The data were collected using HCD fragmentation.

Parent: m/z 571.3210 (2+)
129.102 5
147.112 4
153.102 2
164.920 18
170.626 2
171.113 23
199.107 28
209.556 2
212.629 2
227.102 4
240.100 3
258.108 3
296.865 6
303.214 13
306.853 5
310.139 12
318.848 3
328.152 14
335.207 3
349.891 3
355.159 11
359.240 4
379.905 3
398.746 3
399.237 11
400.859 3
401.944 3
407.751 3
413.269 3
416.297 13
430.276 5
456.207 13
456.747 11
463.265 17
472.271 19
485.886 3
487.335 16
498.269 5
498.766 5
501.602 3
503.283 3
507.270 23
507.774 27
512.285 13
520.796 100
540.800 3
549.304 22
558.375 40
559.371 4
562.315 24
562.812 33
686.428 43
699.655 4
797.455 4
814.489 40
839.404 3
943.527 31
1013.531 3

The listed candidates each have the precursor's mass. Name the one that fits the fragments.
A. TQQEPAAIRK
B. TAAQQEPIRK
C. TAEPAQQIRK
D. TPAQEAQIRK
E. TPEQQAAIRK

Option E. Counting the matched b and y ions gives 7 for A, 5 for B, 5 for C, 8 for D and 15 for E.

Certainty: 0.99
Explained peaks: y9^2+ (520.796); y6 (686.428); y5 (558.375); y7 (814.489); parent-NH3^2+ (562.812); y8 (943.527); b2 (199.107); parent-H2O^2+ (562.315); a2 (171.113); y8^2+ (472.271); y8-H2O^2+ (463.265); y4 (487.335); b3 (328.152); b4 (456.207); y2 (303.214); y3 (416.297); y9-NH3^2+ (512.285); b3-H2O (310.139); int(PEQ) (355.159); y7-NH3^2+ (399.237); y1-H2O (129.102); b9^2+ (498.269); int(PE) (227.102); y7-NH3 (797.455); y1 (147.112); int(EQ-H2O) (240.100); y6-NH3^2+ (335.207); y7^2+ (407.751); int(EQ) (258.108)